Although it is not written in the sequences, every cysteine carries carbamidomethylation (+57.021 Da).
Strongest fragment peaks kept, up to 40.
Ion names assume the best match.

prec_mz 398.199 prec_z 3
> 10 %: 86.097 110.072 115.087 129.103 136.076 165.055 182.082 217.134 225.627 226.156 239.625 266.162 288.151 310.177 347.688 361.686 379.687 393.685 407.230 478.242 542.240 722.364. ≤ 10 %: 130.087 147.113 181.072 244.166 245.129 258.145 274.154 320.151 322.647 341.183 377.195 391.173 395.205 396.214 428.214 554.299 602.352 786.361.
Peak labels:
y1 +Y 182.082
y2 +K 310.177
y3 +P 407.230
y4 +F 554.299
b2 +HK 266.162
b3 +E 395.205
b4 +M(ox) 542.240
b5++ +P 320.151
b6 +F 786.361
b6++ 393.685
b3-H2O 377.195
b4-CH4SO 478.242
b6-CH4SO 722.364
H immonium 110.072
Y immonium 136.076
Candidate: HKEM(ox)PFPKY (0.99)
Modifications: oxidation on M4
Monoisotopic mass: 1191.5747 Da
Explained intensity: 36%
Bonds covered: 7 of 8
Observed mass: 1191.575 Da
Residues whose order the peaks leave open: H1-K2

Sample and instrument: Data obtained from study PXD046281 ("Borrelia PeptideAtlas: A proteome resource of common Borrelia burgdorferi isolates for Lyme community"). Sample source (organism): Borreliella burgdorferi. Sample conditions: run type: fraction series; strain: B31-5A4; extract: total proteome, high pH reversed-phase fractionation; fraction: fraction 11.